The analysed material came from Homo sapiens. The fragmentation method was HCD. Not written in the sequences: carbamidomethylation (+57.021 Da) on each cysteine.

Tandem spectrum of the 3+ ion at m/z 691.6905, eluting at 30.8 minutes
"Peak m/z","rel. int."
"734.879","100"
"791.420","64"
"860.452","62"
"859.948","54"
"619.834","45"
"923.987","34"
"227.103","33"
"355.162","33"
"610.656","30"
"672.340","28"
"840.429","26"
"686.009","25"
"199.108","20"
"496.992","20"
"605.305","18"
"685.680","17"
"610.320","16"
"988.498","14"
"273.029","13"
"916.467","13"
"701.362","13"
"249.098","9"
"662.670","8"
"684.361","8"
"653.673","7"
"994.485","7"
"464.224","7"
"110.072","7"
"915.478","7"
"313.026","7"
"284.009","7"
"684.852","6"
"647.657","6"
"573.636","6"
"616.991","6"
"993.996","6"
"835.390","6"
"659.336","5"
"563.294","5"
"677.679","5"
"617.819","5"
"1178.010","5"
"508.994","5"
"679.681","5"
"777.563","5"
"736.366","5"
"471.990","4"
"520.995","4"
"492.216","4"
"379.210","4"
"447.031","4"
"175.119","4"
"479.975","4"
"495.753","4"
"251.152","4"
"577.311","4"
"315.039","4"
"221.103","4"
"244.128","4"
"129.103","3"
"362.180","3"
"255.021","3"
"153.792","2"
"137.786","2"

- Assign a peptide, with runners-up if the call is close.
  PEQHLTELREPAPGTNQR
Estimated probability: 99%

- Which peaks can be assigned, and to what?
  175.119 is y1, 672.340 is y6, 840.429 is y8, 563.294 is y10²⁺, 619.834 is y11²⁺, 684.361 is y12²⁺, 734.879 is y13²⁺, 791.420 is y14²⁺, 859.948 is y15²⁺, 573.636 is y15³⁺, 923.987 is y16²⁺, 988.498 is y17²⁺, 659.336 is y17³⁺, 227.103 is b2, 355.162 is b3, 492.216 is b4, 605.305 is b5, 835.390 is b7, 701.362 is b12²⁺, 915.478 is y16-NH3²⁺, 199.108 is a2, 464.224 is a4, 577.311 is a5, 685.680 is precursor-H2O³⁺, 686.009 is precursor-NH3³⁺, 251.152 is internal-HL, 379.210 is internal-QHL, 110.072 is H immonium, 860.452 is y15²⁺+i